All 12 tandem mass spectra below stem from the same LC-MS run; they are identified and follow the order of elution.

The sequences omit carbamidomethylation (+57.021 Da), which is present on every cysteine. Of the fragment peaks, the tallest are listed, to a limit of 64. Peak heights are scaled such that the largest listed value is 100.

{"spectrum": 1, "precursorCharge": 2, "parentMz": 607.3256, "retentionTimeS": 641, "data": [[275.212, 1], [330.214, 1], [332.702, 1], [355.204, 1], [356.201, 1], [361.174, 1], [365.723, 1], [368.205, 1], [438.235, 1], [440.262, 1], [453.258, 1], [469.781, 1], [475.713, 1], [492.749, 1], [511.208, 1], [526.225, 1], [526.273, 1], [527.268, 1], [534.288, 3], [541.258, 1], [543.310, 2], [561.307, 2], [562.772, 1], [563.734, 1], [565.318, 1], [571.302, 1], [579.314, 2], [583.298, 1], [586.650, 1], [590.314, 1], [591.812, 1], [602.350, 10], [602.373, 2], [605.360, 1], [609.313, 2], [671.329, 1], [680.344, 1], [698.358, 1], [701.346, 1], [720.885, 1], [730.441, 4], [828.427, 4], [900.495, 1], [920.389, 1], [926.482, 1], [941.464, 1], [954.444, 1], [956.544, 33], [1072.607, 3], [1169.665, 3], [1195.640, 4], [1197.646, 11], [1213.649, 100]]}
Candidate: GAEPEKPSGTIK (confidence 0.90)
Annotated peaks:
365.723	y7²⁺
534.288	y10-H2O²⁺
602.350	y6
730.441	y7
954.444	b10
956.544	y9

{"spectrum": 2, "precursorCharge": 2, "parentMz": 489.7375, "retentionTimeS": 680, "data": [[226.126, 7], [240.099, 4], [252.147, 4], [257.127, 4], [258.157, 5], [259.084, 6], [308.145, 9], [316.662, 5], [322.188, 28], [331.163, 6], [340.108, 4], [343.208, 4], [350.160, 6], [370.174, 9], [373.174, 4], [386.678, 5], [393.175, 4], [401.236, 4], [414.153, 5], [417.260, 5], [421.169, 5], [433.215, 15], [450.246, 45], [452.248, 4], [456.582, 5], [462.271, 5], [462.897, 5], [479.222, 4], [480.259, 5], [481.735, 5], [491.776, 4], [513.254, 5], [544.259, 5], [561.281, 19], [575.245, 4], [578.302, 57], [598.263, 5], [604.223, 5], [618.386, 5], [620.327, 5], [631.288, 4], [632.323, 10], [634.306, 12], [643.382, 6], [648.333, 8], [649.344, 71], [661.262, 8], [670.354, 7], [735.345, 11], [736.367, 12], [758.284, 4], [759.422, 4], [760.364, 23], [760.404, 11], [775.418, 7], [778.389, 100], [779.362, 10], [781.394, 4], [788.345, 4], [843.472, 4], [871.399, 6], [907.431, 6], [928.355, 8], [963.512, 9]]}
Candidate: AEEAQQFR (confidence 0.99)
Annotated peaks:
257.127	int QQ
316.662	y5-NH3²⁺
322.188	y2
433.215	y3-NH3
450.246	y3
561.281	y4-NH3
578.302	y4
632.323	y5-NH3
649.344	y5
778.389	y6
907.431	y7

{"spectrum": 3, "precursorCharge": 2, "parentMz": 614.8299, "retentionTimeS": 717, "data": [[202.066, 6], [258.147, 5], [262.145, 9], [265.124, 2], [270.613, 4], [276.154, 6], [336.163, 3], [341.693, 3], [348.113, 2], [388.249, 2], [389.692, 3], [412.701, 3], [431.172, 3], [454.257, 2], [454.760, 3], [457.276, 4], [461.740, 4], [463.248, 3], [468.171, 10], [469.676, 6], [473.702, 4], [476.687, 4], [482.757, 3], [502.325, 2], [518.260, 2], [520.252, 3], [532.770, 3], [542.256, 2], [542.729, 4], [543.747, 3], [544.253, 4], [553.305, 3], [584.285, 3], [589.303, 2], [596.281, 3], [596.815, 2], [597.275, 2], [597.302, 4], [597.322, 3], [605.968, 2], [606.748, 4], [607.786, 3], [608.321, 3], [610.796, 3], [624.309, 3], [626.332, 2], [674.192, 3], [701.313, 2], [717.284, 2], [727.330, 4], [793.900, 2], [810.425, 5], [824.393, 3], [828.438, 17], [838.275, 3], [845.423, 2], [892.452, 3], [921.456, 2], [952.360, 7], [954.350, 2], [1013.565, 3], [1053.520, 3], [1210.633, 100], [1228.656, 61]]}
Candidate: QSGKPDNIIEK (confidence 0.90)
Annotated peaks:
258.147	y2-H2O
276.154	y2
502.325	y4
532.770	b10-H2O²⁺
727.330	b7
810.425	y7-H2O
828.438	y7
1013.565	y9

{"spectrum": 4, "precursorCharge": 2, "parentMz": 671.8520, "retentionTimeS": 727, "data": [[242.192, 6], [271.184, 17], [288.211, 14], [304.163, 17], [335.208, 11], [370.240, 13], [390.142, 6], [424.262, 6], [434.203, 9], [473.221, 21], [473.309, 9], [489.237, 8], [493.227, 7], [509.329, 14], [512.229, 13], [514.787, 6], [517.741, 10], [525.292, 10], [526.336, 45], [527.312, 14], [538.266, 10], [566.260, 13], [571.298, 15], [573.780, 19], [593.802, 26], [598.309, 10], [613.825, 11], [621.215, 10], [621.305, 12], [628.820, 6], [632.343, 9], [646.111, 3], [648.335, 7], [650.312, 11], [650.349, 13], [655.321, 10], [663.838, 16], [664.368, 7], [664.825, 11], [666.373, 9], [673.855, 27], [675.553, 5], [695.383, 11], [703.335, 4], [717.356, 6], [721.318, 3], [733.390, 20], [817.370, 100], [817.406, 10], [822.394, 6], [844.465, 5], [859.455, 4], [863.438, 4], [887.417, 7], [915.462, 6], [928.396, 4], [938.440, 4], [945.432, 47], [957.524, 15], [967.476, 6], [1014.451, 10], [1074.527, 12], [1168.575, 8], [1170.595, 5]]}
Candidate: GVLKQPASEEER (confidence 0.90)
Annotated peaks:
304.163	y2
473.221	y8²⁺
526.336	b5
593.802	y10²⁺
817.370	y7
928.396	y8-NH3
945.432	y8
1168.575	b11

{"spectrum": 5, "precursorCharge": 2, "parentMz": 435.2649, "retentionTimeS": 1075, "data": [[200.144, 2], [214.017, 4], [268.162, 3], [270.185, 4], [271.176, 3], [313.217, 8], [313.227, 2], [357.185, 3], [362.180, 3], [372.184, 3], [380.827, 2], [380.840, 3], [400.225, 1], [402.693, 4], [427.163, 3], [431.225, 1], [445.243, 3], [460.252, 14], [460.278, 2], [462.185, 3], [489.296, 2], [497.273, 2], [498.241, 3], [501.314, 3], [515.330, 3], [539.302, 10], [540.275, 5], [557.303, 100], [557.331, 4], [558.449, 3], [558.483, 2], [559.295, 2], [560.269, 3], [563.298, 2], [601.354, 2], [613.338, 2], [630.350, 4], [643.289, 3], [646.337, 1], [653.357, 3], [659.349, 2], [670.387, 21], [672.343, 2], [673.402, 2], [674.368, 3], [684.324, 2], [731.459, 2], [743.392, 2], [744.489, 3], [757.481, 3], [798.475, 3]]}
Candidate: AKIPGIDR (confidence 0.99)
Annotated peaks:
313.227	b3
460.252	y4
540.275	y5-NH3
557.303	y5
653.357	y6-NH3
670.387	y6
798.475	y7

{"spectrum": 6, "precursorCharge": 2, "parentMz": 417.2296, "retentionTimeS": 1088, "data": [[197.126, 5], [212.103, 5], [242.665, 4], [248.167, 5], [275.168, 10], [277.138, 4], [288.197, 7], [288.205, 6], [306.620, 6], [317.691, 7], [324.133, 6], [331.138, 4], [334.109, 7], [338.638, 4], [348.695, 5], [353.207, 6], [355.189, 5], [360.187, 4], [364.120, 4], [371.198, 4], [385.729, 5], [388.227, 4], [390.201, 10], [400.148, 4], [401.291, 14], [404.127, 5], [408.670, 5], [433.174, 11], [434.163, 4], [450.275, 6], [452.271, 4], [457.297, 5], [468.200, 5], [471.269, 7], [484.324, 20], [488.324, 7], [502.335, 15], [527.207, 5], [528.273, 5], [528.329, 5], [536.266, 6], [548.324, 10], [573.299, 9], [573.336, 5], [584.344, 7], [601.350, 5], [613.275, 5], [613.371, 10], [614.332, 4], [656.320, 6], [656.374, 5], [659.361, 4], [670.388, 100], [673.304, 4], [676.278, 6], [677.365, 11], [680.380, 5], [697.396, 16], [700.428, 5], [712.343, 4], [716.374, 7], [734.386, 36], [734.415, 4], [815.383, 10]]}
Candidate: VGEM[Oxidation]IIR (confidence 0.99)
Annotated peaks:
288.205	y2
401.291	y3
433.174	b4
484.324	y4-CH4SO
548.324	y4
613.371	y5-CH4SO
659.361	y5-H2O
670.388	y6-CH4SO
677.365	y5
716.374	y6-H2O
734.386	y6

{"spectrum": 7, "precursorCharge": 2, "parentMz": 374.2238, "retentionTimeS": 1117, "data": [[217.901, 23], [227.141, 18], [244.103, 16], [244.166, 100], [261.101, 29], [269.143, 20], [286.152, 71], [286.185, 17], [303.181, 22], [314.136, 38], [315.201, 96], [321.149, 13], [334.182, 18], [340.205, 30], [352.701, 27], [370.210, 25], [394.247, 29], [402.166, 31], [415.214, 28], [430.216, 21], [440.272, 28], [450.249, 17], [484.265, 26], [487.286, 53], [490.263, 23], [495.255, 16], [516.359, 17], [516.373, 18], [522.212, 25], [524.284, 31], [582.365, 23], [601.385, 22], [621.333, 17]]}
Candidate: FLTAAPK (confidence 0.90)
Annotated peaks:
227.141	y2-NH3
244.166	y2
315.201	y3
487.286	y5
582.365	y6-H2O

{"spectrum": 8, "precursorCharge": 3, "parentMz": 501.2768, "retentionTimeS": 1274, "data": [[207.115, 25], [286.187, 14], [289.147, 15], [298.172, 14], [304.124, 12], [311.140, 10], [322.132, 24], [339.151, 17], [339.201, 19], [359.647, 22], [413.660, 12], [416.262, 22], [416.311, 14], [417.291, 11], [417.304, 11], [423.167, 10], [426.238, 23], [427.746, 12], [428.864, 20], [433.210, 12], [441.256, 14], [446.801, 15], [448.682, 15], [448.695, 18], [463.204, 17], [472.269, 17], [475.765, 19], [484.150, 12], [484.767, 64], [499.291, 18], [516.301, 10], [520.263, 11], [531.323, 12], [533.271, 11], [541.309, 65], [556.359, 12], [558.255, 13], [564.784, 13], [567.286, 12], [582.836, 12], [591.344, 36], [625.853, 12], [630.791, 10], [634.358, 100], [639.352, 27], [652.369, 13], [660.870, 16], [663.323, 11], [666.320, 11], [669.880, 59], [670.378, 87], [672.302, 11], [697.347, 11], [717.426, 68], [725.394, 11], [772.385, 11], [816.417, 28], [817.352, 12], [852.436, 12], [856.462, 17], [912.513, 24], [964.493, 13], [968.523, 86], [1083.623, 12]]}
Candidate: YASVIGGHSVDIKR (confidence 0.99)
Annotated peaks:
207.115	a2
286.187	y2-NH3
427.746	y7²⁺
475.765	y9-H2O²⁺
484.767	y9²⁺
531.323	y4
541.309	y10²⁺
634.358	y12²⁺
660.870	y13-H2O²⁺
669.880	y13²⁺
670.378	y13²⁺ M+1
717.426	y6
968.523	y9

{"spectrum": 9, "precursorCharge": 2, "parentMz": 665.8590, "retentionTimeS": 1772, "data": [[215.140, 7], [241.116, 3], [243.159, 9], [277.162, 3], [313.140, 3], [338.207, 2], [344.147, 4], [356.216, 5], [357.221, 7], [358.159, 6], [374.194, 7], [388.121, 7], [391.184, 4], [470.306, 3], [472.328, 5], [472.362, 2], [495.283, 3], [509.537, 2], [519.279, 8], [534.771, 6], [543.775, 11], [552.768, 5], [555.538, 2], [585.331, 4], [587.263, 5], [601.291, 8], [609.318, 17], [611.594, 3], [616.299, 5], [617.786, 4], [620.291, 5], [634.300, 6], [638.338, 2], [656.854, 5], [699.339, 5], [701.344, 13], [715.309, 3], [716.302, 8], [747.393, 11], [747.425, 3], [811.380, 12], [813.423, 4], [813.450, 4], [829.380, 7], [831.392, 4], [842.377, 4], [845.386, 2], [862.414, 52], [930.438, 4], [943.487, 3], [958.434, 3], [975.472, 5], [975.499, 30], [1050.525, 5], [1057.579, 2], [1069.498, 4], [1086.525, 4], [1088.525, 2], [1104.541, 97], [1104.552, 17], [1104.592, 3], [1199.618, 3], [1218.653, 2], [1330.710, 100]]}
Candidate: IIEIDLDKDEK (confidence 0.99)
Annotated peaks:
338.207	b3-H2O
344.147	int DLD
356.216	b3
358.159	int EID
374.194	y6²⁺
391.184	y3
519.279	y4
543.775	y9-H2O²⁺
552.768	y9²⁺
609.318	y10²⁺
616.299	y5-H2O
634.300	y5
656.854	parent-H2O²⁺
747.393	y6
845.386	y7-NH3
862.414	y7
975.499	y8
1086.525	y9-H2O
1104.541	y9
1199.618	y10-H2O
1330.710	parent

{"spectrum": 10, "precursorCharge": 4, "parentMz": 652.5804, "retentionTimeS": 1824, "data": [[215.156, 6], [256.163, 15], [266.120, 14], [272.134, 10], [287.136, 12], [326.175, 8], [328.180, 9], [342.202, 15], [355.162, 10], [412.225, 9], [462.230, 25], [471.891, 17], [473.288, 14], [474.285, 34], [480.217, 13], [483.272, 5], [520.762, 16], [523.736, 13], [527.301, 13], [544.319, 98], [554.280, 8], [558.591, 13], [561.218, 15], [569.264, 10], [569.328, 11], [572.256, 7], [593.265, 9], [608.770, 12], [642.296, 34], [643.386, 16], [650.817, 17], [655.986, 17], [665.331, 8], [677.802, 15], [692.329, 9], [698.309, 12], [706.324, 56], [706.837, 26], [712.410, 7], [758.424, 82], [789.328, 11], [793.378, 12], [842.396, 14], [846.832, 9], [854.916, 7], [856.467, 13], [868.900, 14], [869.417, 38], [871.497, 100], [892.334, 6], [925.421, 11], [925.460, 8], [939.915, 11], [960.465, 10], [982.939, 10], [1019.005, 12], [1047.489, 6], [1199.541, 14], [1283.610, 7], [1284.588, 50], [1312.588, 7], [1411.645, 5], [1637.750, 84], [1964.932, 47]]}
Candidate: VNAGPNHQHEAQQPEVLDVAALNR (confidence 0.90)
Annotated peaks:
256.163	int AAL
272.134	y2-NH3
342.202	int EVL
355.162	int QPE
473.288	y4
527.301	y5-NH3
544.319	y5
554.280	int PEVLD
569.264	b11-H2O²⁺
642.296	b12²⁺
643.386	y6
706.324	b13²⁺
758.424	y7
868.900	b16²⁺
871.497	y8
925.460	b17²⁺
1019.005	y18-H2O²⁺
1283.610	b12
1411.645	b13
1637.750	b15
1964.932	b18

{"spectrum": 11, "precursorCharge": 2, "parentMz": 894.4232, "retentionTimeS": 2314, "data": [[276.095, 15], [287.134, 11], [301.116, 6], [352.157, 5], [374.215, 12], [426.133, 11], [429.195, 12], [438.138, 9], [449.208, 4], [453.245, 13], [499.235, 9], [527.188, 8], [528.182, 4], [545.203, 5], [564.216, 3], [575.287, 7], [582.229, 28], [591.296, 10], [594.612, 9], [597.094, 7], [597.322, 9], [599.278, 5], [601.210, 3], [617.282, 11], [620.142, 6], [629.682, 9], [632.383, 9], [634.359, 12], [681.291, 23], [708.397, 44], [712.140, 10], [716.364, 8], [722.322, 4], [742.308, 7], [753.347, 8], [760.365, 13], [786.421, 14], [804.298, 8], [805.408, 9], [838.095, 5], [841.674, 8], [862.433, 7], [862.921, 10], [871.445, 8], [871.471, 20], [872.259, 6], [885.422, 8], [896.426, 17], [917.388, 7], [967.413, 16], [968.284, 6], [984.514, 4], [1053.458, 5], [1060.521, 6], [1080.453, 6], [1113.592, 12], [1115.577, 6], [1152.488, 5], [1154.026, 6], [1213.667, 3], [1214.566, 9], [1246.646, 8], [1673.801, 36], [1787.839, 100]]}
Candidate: GGPGM[Oxidation]QEMLYPTSYLK (confidence 0.85); none of these (confidence 0.15)
Annotated peaks:
527.188	b6-NH3
708.397	y6
760.365	y12²⁺
804.298	b8
871.445	y7
885.422	parent-H2O²⁺
917.388	b9
1080.453	b10
1115.577	y9
1673.801	y14
1787.839	parent

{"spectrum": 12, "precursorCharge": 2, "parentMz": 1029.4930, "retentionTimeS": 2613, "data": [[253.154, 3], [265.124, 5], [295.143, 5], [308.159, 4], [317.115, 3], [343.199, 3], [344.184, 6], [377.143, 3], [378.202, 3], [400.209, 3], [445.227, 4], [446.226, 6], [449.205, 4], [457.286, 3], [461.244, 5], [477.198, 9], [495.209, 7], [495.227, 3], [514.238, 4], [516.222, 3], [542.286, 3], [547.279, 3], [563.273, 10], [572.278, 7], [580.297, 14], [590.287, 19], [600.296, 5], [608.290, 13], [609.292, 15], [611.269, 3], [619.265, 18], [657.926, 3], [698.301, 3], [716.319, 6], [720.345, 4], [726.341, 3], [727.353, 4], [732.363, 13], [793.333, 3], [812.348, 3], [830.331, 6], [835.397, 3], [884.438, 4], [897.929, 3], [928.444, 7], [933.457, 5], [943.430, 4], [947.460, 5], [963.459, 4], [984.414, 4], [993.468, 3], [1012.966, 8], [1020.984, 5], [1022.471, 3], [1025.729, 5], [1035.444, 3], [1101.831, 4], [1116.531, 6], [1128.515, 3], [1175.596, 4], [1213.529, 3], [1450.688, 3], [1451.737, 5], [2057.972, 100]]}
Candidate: YTTELPLDYMVLDKENN (confidence 0.90)
Annotated peaks:
344.184	int TEL
445.227	int TTEL
477.198	b4-H2O
495.209	b4
563.273	y9²⁺
580.297	a5
590.287	b5-H2O
608.290	b5
619.265	y5
732.363	y6
897.929	b15-NH3²⁺
933.457	b8
963.459	b16²⁺
1020.984	parent-NH3²⁺
1450.688	y12
2057.972	parent

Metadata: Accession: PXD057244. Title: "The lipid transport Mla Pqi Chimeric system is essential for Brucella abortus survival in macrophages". The biological material was derived from Brucella abortus. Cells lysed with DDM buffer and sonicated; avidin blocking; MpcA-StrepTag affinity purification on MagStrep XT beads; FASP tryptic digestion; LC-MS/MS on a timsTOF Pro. Sample conditions: material: cell lysate; extract: Strep-tag affinity pull-down of MpcA (MagStrep XT beads). Digestion of the proteins employed trypsin. Tandem mass spectra were obtained on timsTOF Pro.